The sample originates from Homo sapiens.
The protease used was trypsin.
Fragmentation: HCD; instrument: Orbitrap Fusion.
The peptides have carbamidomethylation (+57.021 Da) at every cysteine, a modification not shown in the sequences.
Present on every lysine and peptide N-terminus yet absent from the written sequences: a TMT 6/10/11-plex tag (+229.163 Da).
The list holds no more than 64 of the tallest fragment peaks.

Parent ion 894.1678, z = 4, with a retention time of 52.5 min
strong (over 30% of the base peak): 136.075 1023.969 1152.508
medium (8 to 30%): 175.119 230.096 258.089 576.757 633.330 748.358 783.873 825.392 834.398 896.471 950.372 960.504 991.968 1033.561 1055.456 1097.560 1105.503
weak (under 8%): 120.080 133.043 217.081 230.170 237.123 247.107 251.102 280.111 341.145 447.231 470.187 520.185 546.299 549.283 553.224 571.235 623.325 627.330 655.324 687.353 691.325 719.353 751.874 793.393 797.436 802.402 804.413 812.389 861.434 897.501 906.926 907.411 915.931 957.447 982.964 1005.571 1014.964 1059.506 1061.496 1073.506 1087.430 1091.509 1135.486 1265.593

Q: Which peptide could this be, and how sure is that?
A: GM[Oxidation]QELGVHPDQETYTDYVIPCFDSVNSAR, 99%

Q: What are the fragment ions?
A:
136.075,imm(Y)
1152.508,y10
1023.969,b16++
633.330,y6
1097.560,b8
1055.456,y9
576.757,y10++
1033.561,b8-CH4SO
825.392,b13-H2O++
258.089,internal PC
783.873,b12++
834.398,b13++
960.504,b7
748.358,y7
230.096,internal PC-CO
175.119,y1
1105.503,b17++
1265.593,y11
655.324,b10++
230.170,whole tag
719.353,b11++
915.931,b14++
470.187,internal PDQE
520.185,internal PCFD
1135.486,y10-NH3
861.434,b6
447.231,y4
341.145,internal PDQ
549.283,b8++
1014.964,b16-H2O++
691.325,b4
797.436,b6-CH4SO
120.080,imm(F)
804.413,b5
907.411,b14-NH3++
571.235,internal PDQET
906.926,b14-H2O++
217.081,internal TD
133.043,imm(C(cam))
546.299,y5
957.447,b15-H2O++
627.330,b4-CH4SO

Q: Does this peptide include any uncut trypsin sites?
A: Missed cleavages: none.

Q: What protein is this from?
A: Leucine-rich PPR motif-containing protein, mitochondrial (LRPPRC, P42704), residues 464 to 492.

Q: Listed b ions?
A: b4, b5, b6, b7, b8, b10, b11, b12, b13, b14, b16 and b17.

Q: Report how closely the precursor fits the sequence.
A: The calculated m/z equals 894.1670; accordingly, the error equals +0.8 ppm.